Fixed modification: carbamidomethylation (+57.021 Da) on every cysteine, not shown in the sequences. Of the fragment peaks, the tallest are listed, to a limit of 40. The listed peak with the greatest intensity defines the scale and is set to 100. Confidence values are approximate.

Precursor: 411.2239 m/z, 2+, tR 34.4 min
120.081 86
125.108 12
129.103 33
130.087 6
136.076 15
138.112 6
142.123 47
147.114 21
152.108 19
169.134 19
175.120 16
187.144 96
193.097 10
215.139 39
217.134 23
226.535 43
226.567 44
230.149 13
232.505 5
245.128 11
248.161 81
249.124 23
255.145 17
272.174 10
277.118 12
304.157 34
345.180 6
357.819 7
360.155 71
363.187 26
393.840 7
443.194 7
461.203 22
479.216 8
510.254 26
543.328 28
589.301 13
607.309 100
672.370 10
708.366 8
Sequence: LTPFDTK, probability 99%
Mods: none
Calculated mass: 820.4331 Da
Mass error: +0.2 ppm
Share of listed intensity explained: 66%
Bonds covered: 6 of 6
Precursor neutral mass: 820.433 Da
Stretches of unproven order: none
Fragment matches: 120.081 -> immonium F; 129.103 -> y1-H2O; 130.087 -> y1-NH3; 147.114 -> y1; 187.144 -> a2; 215.139 -> b2; 217.134 -> int PF-CO; 230.149 -> y2-H2O; 245.128 -> int PF; 248.161 -> y2; 304.157 -> y5 2+; 345.180 -> y3-H2O; 360.155 -> int PFD; 363.187 -> y3; 461.203 -> int TPFD; 510.254 -> y4; 589.301 -> y5-H2O; 607.309 -> y5; 708.366 -> y6

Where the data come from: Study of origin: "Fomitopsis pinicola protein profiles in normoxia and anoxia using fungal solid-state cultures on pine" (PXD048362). The sample analysed here came from Fomitopsis pinicola. Enzyme used for proteolysis: trypsin. Data acquired on Orbitrap Exploris 480.